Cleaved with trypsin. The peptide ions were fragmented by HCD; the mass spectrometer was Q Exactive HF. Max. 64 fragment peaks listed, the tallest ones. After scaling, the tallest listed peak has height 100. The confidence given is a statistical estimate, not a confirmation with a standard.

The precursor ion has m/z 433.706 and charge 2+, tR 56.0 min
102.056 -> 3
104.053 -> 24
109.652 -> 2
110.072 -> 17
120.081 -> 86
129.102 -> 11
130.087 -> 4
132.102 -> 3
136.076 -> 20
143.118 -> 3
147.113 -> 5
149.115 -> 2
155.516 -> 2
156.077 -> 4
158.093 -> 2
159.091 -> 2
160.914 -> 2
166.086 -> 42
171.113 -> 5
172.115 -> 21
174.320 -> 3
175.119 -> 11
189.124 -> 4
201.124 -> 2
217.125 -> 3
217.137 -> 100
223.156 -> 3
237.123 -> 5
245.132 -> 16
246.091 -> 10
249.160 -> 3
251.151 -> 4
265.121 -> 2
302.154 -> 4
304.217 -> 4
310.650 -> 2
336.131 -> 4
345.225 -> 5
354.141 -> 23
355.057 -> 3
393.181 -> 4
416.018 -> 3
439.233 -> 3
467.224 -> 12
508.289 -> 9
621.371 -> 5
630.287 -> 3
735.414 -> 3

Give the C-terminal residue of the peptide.
F, that is, phenylalanine.

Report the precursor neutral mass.
In daltons, 865.397, from (m/z − 1.00728) × 2.

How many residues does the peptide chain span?
Length: 7 residues.

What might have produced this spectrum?
TDHLYAF
Confidence: 90%

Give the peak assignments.
120.081 is immonium F, 166.086 is y1, 354.141 is b3, 136.076 is immonium Y, 110.072 is immonium H, 467.224 is b4, 237.123 is y2, 336.131 is b3-18, 251.151 is int. HL, 630.287 is b5, 223.156 is int. HL-28, 439.233 is a4

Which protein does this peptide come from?
Oxidation resistance protein 1 (OXR1, Q8N573), residues 600 to 606.

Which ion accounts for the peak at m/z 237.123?
Assignment for m/z 237.123: y2, i.e. the last 2 residues (AF), charge 1+.

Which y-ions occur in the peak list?
y1 and y2.